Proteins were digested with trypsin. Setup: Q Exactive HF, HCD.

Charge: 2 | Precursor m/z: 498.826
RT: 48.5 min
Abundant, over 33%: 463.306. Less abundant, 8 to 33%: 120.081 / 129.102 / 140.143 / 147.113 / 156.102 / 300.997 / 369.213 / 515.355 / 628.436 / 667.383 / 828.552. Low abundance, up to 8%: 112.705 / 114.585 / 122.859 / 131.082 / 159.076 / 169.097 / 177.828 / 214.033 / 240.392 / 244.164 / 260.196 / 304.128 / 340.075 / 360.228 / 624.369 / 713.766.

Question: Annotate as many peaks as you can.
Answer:
* 147.113 = y1
* 260.196 = y2
* 515.355 = y5
* 628.436 = y6
* 828.552 = y7
* 463.306 = y8^2
* 169.097 = b2
* 369.213 = b3
* 624.369 = b6
* 129.102 = y1-H2O
* 360.228 = b7-H2O^2

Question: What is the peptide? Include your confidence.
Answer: APK(+72.02)IAALLK (90%)

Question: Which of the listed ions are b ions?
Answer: b2, b3 and b6.

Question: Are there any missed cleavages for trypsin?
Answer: None were missed.

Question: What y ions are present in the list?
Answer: y1, y2, y5, y6, y7 and y8.